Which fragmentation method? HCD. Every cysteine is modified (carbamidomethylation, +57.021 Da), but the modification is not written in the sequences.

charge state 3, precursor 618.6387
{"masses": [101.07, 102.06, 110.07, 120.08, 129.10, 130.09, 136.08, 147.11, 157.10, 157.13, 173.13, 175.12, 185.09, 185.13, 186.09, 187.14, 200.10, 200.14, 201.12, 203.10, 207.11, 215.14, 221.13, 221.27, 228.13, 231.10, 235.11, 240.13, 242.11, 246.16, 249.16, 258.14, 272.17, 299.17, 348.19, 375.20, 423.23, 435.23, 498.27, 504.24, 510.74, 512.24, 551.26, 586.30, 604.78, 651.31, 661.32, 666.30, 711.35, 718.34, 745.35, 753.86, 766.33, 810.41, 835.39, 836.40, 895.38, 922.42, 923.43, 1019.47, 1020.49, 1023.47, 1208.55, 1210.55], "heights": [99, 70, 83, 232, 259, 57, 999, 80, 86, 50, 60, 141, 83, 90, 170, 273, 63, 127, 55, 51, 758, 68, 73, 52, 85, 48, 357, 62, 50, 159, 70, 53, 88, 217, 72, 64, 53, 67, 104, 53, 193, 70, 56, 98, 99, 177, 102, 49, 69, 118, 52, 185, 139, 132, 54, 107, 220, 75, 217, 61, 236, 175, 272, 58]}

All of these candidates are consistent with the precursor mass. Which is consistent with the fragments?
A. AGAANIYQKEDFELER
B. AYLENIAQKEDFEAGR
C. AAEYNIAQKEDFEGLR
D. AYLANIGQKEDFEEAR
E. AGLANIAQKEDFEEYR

Candidate D, AYLANIGQKEDFEEAR. Matched b and y fragment ions: 4 for A, 5 for B, 1 for C, 17 for D and 1 for E.

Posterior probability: 0.99
Identified fragments:
- imm(Y), 136.08
- a2+, 207.11
- b2+, 235.11
- y10+, 1208.55
- imm(F), 120.08
- y7+, 895.38
- LAN internal, 299.17
- y13++, 753.86
- y5+, 651.31
- y8+, 1023.47
- AN internal, 186.09
- y2+, 246.16
- y1+, 175.12
- y6+, 766.33
- y14++, 810.41
- NI-CO internal, 200.14
- y12++, 718.34
- y11++, 661.32
- y10++, 604.78
- imm(Q), 101.07
- LA internal, 185.13
- NI internal, 228.13
- b3+, 348.19
- y8++, 512.24
- imm(E), 102.06
- y3+, 375.20
- KE-H2O internal, 240.13
- y4+, 504.24
- KE internal, 258.14
- y13-NH3++, 745.35
- LA-CO internal, 157.13